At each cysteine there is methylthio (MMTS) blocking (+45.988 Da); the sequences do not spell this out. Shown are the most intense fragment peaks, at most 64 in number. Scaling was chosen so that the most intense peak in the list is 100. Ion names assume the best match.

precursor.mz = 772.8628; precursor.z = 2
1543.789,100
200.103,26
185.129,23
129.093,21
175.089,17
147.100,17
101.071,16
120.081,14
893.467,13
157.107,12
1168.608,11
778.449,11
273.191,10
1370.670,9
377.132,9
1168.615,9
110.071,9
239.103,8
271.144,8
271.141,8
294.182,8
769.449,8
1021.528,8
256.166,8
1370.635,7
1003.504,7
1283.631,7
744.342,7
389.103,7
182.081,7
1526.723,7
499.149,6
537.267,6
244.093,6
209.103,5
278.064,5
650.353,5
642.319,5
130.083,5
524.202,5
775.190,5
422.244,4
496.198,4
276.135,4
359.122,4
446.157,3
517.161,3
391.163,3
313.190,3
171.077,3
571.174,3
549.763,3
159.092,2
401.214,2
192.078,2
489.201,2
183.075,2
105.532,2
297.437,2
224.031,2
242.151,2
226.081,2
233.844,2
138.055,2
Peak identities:
294.182,y2 +FK
422.244,y3 +Q
537.267,y4 +D
650.353,y5 +L
778.449,y6 +K
893.467,y7 +D
1021.528,y8 +Q
1168.608,y9 +F
1283.631,y10 +D
642.319,y10^2
1370.670,y11 +S
377.132,b4
524.202,b5 +F
1003.504,y8-18
244.093,b3-18
359.122,b4-18
391.163,int(DFQ)
101.071,imm(Q)
120.081,imm(F)
Peptide call: SSSDFQDKLDQFK
How sure: 99%
Mods: none
Formula: C67H101N17O25
Theoretical neutral mass: 1543.7155 Da
Precursor error: -2.8 ppm
Matched intensity: 27%
Cleavages seen: 10 of 12
Measured neutral mass: 1543.711 Da
Residues whose order the peaks leave open: F12-K13

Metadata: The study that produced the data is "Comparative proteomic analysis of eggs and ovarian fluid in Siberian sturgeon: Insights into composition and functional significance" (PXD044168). Taxon: Acipenser baerii. Digested with trypsin. Instrument: Orbitrap Exploris 480.